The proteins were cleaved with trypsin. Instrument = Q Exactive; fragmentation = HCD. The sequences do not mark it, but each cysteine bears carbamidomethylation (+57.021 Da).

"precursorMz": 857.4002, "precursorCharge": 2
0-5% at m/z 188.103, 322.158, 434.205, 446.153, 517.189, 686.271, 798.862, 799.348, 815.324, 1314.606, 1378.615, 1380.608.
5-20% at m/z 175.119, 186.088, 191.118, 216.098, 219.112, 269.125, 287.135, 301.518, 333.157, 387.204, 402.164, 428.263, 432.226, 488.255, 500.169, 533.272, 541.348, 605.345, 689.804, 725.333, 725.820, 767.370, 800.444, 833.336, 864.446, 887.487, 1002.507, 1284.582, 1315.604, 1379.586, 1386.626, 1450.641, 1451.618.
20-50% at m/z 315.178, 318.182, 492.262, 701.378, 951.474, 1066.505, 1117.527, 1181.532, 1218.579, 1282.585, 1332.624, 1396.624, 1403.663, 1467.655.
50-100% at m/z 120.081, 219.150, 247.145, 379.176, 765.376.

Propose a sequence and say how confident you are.
VFANTDDSVCLLGM[Oxidation]R (prob. 99%)

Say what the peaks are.
120.081 -> immonium F | 175.119 -> y1 | 186.088 -> int AN | 188.103 -> int NT-CO | 191.118 -> int FA-CO | 216.098 -> int NT | 219.112 -> int FA | 219.150 -> a2 | 247.145 -> b2 | 269.125 -> int ANT-H2O | 287.135 -> int ANT | 315.178 -> y3-CH4SO | 318.182 -> b3 | 322.158 -> y2 | 333.157 -> int FAN | 379.176 -> y3 | 387.204 -> int CLL | 402.164 -> int ANTD | 428.263 -> y4-CH4SO | 432.226 -> b4 | 434.205 -> int FANT | 446.153 -> int NTDD | 492.262 -> y4 | 533.272 -> b5 | 541.348 -> y5-CH4SO | 605.345 -> y5 | 689.804 -> y12-H2O++ | 701.378 -> y6-CH4SO | 725.333 -> y13-H2O++ | 725.820 -> y13-NH3++ | 765.376 -> y6 | 798.862 -> y14-H2O++ | 799.348 -> y14-NH3++ | 800.444 -> y7-CH4SO | 833.336 -> b8-NH3 | 864.446 -> y7 | 951.474 -> y8 | 1002.507 -> y9-CH4SO | 1066.505 -> y9 | 1117.527 -> y10-CH4SO | 1181.532 -> y10 | 1218.579 -> y11-CH4SO | 1282.585 -> y11 | 1332.624 -> y12-CH4SO | 1378.615 -> y12-H2O | 1379.586 -> y12-NH3 | 1396.624 -> y12 | 1403.663 -> y13-CH4SO | 1450.641 -> y13-NH3 | 1467.655 -> y13

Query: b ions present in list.
b2, b3, b4 and b5.

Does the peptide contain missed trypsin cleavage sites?
No missed cleavages.

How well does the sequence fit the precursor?
Since the calculated m/z is 857.4004, the error works out to -0.2 ppm.